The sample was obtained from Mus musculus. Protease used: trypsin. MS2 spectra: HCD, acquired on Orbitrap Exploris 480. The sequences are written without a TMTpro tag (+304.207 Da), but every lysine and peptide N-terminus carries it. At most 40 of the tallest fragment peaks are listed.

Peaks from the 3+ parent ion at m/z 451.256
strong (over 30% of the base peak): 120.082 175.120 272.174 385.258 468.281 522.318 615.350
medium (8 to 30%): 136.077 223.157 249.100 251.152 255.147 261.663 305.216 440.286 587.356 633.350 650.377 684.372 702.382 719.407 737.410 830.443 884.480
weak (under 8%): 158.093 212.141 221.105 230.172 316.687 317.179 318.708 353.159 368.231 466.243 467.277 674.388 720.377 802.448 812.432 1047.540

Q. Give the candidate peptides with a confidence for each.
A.
#1 YFSQHLPR	very strong

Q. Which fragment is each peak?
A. 175.120 = y1; 272.174 = y2; 385.258 = y3; 522.318 = y4; 261.663 = y4++; 650.377 = y5; 737.410 = y6; 884.480 = y7; 468.281 = b1; 615.350 = b2; 702.382 = b3; 830.443 = b4; 158.093 = y1-NH3; 255.147 = y2-NH3; 368.231 = y3-NH3; 633.350 = y5-NH3; 317.179 = y5-NH3++; 719.407 = y6-H2O; 720.377 = y6-NH3; 684.372 = b3-H2O; 812.432 = b4-H2O; 440.286 = a1; 587.356 = a2; 674.388 = a3; 802.448 = a4; 223.157 = int HL-CO; 251.152 = int HL; 353.159 = int SQH; 466.243 = int SQHL; 120.082 = immonium F; 136.077 = immonium Y; 305.216 = intact tag